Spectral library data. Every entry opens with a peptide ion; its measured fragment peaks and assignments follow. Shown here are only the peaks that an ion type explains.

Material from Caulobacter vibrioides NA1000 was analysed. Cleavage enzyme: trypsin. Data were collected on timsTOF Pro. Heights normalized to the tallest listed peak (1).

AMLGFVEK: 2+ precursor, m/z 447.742
  258.145 [0.12] y2-H2O
  276.158 [0.05] y2
  302.156 [0.03] internal-MLG
  357.208 [0.08] y3-H2O
  522.295 [0.08] y4
  562.290 [0.03] y5-NH3
  579.315 [0.85] y5
  692.394 [1.00] y6
  748.382 [0.04] b7
  823.457 [0.05] y7
ID confidence: 0.99

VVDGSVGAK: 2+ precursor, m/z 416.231
  218.147 [0.04] y2
  260.088 [0.02] internal-DGS
  275.170 [0.18] y3
  301.149 [0.04] internal-GSVG
  374.239 [0.13] y4
  461.271 [0.06] y5
  518.287 [0.17] y6
  616.287 [0.06] y7-NH3
  633.319 [1.00] y7
  732.390 [0.29] y8
ID confidence: 0.99

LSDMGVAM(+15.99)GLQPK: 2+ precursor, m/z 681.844
  244.165 [0.25] y2
  298.142 [0.17] b3-H2O
  304.094 [0.11] internal-DMG
  316.150 [0.35] b3
  355.203 [0.06] y3-NH3
  359.177 [0.08] internal-MGVA
  372.223 [0.08] y3
  375.169 [0.08] internal-GVAM(+15.99)
  391.126 [0.15] internal-SDMG
  476.213 [0.05] a5
  486.197 [0.07] b5-H2O
  504.211 [0.13] b5
  524.273 [0.06] y10 2+
  542.331 [0.38] y5
  585.268 [0.10] b6-H2O
  603.282 [0.12] b6
  674.323 [0.05] b7
  689.366 [0.33] y6
  696.407 [0.45] y7-CH4SO
  743.376 [0.07] y7-NH3
  760.400 [1.00] y7
  795.468 [0.10] y8-CH4SO
  821.348 [0.07] b8
  852.498 [0.29] y9-CH4SO
  859.469 [0.26] y8
  916.491 [0.81] y9
  983.533 [0.05] y10-CH4SO
  991.461 [0.06] b10
  1047.531 [0.23] y10
  1119.533 [0.05] b11
  1162.555 [0.10] y11
  1249.584 [0.08] y12
ID confidence: 0.99

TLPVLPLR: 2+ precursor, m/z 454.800
  215.137 [0.02] b2
  310.211 [0.01] internal-LPV
  368.227 [0.15] y3-NH3
  385.257 [0.24] y3
  407.266 [0.02] internal-PVLP
  498.340 [0.42] y4
  597.414 [0.30] y5
  677.442 [0.07] y6-NH3
  694.462 [1.00] y6
ID confidence: 0.99